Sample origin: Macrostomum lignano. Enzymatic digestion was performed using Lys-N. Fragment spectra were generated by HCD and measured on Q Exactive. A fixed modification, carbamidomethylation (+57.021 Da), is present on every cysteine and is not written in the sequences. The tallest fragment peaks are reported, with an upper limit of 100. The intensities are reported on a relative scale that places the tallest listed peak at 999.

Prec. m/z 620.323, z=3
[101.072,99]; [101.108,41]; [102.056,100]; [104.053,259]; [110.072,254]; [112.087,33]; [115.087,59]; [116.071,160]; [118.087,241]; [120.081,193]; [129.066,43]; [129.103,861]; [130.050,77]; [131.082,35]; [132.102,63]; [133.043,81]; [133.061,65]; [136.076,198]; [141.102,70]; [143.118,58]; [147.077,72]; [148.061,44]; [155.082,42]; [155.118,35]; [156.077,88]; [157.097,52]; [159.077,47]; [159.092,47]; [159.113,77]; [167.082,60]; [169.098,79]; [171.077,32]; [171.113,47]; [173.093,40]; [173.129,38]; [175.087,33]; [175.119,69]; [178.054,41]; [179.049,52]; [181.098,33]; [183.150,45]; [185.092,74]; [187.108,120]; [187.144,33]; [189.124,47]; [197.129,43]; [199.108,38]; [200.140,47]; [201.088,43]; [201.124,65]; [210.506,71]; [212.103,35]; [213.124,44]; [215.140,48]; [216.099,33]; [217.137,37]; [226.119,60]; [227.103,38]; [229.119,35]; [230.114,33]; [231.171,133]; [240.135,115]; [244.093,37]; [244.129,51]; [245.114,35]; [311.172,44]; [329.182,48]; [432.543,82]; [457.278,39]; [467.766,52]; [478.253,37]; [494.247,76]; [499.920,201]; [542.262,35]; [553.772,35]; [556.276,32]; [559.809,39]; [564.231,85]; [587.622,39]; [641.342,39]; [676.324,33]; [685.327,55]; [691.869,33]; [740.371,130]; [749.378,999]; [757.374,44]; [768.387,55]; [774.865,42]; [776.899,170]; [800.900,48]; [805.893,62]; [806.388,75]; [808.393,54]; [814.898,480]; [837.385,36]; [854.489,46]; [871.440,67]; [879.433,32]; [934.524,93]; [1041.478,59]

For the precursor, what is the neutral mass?
1857.947 Da, which is the difference m/z − 1.00728 multiplied by 3.

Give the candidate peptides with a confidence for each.
KEAKPRSHPSYTDMIV 99%

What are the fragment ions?
* 101.11 = a1
* 102.06 = Imm-E
* 104.05 = Imm-M
* 110.07 = Imm-H
* 112.09 = Imm-R-NH3
* 118.09 = y1
* 136.08 = Imm-Y
* 231.17 = y2
* 240.14 = b2-H2O
* 311.17 = b3-H2O
* 329.18 = b3
* 457.28 = b4
* 467.77 = b8²⁺
* 478.25 = PRSH internal
* 559.81 = b10²⁺
* 564.23 = PSYTD internal
* 641.34 = b11²⁺
* 691.87 = b12²⁺
* 740.37 = b13-H2O²⁺
* 749.38 = b13²⁺
* 757.37 = y13-NH3²⁺
* 805.89 = b14-H2O²⁺
* 806.39 = b14-NH3²⁺
* 814.90 = b14²⁺
* 871.44 = b15²⁺
* 934.52 = b8

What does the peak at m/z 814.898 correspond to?
What appears at m/z 814.898 is b14²⁺, namely the first 14 residues (KEAKPRSHPSYTDM), charge 2+.

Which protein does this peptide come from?
H15 domain-containing protein (A0A1I8JA81), residues 471 to 486; the same sequence is also encoded elsewhere (other genes: 2).